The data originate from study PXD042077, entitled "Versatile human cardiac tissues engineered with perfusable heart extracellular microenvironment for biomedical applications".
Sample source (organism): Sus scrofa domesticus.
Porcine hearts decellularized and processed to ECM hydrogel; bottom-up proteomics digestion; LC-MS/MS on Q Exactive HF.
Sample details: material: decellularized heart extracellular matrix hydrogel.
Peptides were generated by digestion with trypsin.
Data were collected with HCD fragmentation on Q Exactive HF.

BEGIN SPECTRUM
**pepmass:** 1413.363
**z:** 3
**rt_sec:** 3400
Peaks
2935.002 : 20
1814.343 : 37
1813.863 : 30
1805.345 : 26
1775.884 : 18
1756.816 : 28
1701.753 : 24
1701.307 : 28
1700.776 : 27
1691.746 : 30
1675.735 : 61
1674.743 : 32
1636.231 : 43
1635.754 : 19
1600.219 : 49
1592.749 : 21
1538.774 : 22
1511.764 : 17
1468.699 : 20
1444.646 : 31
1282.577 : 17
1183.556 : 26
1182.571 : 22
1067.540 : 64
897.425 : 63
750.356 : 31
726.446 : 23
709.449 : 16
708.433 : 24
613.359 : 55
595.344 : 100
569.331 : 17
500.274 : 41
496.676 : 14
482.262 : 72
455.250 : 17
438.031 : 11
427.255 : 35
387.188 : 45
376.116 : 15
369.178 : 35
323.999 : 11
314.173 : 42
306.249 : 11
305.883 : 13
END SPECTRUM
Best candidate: SVAELLIIEAPTEFVEHLEDQTVTEFDDAVFSC(cam)QLSR
Confidence: 90%
Not ruled out: none in contention
Theoretical neutral mass: 4237.0413 Da | Matched intensity: 64% | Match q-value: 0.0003 | Observed mass: 4237.067 Da | Residues whose order the peaks leave open: S1-E4, I8-E9, P11-V23, T24-E25, F26-D27, A29-V30, S32-R37
Fragment ions: y6 (750.356), y7 +F (897.425), y9 +AV (1067.540), y10 +D (1182.571), y12 +FD (1444.646), y14 +TE (1674.743), y27^2 (1600.219), y28^2 +A (1635.754), y30^2 +IE (1756.816), b4 (387.188), b5 +L (500.274), b6 +L (613.359), b7 +I (726.446), y29-17^2 (1691.746), b4-18 (369.178), b5-18 (482.262), b6-18 (595.344), b7-18 (708.433), internal AEL (314.173), internal AELL (427.255), y14 13C (1675.735)